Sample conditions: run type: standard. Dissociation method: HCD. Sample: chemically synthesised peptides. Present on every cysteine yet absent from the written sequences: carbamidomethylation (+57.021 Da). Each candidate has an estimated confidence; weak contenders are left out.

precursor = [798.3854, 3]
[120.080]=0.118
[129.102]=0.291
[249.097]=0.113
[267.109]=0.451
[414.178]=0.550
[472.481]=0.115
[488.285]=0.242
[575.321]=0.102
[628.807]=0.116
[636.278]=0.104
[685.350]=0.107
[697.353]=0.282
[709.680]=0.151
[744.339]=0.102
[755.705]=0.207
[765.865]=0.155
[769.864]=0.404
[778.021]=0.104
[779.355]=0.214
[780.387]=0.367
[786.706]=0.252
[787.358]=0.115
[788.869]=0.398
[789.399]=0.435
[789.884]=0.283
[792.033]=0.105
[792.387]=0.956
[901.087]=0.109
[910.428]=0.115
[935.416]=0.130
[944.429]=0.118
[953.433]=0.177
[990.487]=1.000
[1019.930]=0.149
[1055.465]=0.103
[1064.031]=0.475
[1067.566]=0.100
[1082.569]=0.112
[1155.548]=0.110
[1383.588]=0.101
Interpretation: EHFPAGRNTWDHQEISPPFK
Posterior probability: 0.90
Lower-ranked matches: none
Chemical formula: C109H153N31O31 | Explained intensity: 53% | Observed mass: 2392.134 Da
Peak assignments:
* 120.080 = F immonium
* 129.102 = y1-H2O+
* 249.097 = b2-H2O+
* 267.109 = b2+
* 414.178 = b3+
* 488.285 = y4+
* 575.321 = y5+
* 788.869 = b13++
* 792.387 = parent-H2O+++
* 944.429 = b16-H2O++
* 953.433 = b16++
* 990.487 = y17++
* 1064.031 = y18++
* 1082.569 = y9+